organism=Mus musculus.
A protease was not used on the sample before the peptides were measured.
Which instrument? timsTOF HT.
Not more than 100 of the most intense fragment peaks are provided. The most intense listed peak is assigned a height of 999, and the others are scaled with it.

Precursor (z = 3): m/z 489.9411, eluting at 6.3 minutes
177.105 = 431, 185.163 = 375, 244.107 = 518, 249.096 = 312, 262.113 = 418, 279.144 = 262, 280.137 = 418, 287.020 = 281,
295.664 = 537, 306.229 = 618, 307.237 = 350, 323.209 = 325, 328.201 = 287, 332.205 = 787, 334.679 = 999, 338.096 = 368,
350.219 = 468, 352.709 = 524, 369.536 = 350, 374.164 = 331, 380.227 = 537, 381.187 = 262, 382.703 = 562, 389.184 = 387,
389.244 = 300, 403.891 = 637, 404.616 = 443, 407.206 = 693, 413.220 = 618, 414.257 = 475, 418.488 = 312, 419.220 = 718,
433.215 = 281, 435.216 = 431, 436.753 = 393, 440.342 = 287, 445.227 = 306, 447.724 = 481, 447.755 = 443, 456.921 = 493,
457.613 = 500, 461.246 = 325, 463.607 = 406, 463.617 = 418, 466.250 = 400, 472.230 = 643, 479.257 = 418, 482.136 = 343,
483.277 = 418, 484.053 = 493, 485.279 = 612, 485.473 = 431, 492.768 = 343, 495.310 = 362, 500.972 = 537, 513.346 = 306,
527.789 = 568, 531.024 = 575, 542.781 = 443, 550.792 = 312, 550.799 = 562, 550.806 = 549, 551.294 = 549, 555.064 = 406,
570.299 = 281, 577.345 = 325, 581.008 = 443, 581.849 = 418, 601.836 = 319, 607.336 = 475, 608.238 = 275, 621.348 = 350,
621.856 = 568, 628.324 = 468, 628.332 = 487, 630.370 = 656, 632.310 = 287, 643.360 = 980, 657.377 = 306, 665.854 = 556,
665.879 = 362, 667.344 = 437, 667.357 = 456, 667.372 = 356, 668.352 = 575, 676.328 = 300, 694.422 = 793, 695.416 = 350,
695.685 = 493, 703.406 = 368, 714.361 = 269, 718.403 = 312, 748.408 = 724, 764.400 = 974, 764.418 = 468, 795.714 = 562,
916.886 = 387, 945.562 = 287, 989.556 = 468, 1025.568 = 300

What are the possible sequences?
VIHEPKPPKTQGH
Estimated probability: 99%

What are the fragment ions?
764.400 = y7 | 332.205 = b3-H2O | 382.703 = y7^2+ | 550.799 = y10-H2O^2+ | 551.294 = y10-NH3^2+ | 352.709 = b6^2+ | 456.921 = y12^3+ | 628.332 = y11^2+ | 350.219 = b3 | 989.556 = y9 | 667.357 = y6 | 479.257 = b4 | 185.163 = a2 | 461.246 = b4-H2O | 570.299 = y5